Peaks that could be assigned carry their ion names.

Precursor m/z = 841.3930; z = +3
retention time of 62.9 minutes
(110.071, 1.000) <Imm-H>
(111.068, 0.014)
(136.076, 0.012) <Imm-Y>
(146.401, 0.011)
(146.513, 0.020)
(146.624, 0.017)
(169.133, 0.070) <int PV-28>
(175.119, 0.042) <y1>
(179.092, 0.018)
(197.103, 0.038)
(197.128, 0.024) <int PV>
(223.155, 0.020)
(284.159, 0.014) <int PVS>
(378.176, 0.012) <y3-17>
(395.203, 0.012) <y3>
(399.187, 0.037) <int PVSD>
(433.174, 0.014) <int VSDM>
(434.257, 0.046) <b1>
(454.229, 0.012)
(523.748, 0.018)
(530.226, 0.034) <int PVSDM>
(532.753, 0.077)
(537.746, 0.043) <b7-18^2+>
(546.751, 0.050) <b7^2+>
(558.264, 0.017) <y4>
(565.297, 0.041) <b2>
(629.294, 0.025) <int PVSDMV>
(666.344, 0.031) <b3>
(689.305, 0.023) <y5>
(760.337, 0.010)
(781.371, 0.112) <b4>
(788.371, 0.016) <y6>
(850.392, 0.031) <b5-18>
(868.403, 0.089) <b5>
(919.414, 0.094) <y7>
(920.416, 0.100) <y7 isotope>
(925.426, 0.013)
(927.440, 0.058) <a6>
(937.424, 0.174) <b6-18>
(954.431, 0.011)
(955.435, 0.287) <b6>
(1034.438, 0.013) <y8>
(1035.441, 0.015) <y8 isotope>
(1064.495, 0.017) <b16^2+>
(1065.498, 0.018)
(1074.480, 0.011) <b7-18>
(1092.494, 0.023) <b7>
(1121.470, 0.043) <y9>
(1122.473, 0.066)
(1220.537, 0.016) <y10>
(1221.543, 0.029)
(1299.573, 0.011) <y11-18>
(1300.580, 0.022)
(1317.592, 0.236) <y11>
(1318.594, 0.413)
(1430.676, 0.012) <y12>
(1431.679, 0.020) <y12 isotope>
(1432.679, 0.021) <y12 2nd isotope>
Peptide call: (+304.21)-EMTDSSHIPVSDMVMYGYR - 0.99
Modifications: a TMTpro tag on the N-terminus
Theoretical neutral mass: 2521.1612 Da
Mass error: -1.6 ppm
Intensity explained: 78%
Protein match: Bifunctional polynucleotide phosphatase/kinase (PNKP, Q96T60)
Position in protein: 465-483
Species: Homo sapiens
Precursor neutral mass: 2521.157 Da
Order not fixed by the main ion series: G17-Y18

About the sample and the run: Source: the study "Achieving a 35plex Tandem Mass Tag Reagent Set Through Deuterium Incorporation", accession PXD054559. Sampled organism(s): Homo sapiens. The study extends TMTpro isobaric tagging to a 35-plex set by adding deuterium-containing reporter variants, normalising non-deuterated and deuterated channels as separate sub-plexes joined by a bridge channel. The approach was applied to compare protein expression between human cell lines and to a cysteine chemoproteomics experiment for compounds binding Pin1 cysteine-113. The protease here was trypsin. The method of fragmentation was HCD.